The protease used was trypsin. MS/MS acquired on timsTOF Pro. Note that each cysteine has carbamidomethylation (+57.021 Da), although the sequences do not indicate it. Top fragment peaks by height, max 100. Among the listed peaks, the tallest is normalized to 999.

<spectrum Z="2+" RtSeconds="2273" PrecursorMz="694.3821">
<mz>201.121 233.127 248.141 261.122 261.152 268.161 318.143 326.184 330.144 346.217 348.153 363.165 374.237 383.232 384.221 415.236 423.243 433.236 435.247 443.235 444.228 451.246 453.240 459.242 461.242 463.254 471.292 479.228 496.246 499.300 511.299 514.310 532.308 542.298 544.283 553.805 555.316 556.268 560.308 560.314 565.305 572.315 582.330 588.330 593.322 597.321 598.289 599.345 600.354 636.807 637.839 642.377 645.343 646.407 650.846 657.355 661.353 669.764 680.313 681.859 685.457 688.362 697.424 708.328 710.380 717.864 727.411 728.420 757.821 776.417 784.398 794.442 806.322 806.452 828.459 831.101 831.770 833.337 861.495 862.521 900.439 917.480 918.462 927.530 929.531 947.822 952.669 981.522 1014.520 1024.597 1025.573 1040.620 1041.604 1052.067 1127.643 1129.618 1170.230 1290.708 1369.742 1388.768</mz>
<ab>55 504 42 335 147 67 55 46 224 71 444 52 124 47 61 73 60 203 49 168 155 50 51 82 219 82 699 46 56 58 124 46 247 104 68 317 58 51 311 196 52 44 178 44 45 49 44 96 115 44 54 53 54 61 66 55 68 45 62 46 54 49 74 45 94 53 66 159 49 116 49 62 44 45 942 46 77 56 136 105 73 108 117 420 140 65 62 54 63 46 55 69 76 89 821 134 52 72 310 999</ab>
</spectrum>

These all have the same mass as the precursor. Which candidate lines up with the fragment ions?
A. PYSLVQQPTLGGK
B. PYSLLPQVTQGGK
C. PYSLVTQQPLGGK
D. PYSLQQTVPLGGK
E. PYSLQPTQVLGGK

(C)
Count the b and y ions that match: 13 for A, 8 for B, 17 for C, 12 for D and 10 for E.

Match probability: 99%
Ions assigned:
233.127 a2
261.122 b2
261.152 y3
330.144 b3-H2O
348.153 b3
374.237 y4
443.235 b4-H2O
461.242 b4
463.254 internal YSLV
471.292 y5
542.298 b5-H2O
555.316 y11-H2O++
560.308 b5
582.330 y6-NH3
599.345 y6
661.353 b6
710.380 y7-NH3
727.411 y7
828.459 y8
900.439 b8-NH3
917.480 b8
927.530 y9
1014.520 b9
1040.620 y10
1127.643 y11
1290.708 y12